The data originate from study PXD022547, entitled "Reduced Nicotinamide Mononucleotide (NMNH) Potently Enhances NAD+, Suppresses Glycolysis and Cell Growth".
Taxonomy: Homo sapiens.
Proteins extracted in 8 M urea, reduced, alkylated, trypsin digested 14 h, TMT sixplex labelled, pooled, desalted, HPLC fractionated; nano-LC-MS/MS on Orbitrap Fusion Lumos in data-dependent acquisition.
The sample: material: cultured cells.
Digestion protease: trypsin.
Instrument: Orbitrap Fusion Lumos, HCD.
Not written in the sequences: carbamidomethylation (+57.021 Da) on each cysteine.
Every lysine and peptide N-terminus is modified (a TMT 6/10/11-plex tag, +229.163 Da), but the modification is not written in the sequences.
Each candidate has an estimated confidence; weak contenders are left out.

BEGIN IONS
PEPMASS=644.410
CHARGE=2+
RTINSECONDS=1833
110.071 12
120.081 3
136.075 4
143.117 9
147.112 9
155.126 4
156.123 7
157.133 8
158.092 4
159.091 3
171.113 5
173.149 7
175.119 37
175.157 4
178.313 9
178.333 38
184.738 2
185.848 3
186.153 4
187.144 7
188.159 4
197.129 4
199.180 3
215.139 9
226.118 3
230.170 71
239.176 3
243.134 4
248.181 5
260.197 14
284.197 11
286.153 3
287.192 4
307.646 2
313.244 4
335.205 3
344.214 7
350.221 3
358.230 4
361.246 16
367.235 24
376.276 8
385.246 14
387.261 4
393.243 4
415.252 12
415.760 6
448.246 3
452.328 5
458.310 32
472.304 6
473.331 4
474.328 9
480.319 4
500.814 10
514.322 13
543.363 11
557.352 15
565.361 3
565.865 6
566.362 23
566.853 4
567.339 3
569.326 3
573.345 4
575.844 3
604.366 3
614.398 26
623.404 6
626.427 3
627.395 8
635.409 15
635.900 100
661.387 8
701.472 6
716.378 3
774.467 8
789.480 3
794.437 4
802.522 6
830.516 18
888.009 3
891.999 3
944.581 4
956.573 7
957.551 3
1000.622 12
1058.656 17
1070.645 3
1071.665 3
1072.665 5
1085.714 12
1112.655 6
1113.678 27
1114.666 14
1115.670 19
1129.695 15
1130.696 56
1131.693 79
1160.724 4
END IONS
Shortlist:
- GGKELGLR, 0.95
Bond coverage: 7 of 7; Protein: Serine protease HTRA1 (HTRA1, Q92743); Position in protein: 303-310; Measured neutral mass: 1286.805 Da
Peaks accounted for:
y1-17	158.092
y1	175.119
intact tag	230.170
LGL internal	284.197
b1	287.192
b2	344.214
b4^2	415.760
y4	458.310
b5^2	472.304
b6^2	500.814
b7^2	557.352
parent-18^2	635.409
parent-17^2	635.900
b3	701.472
a4	802.522
b4	830.516
b6	1000.622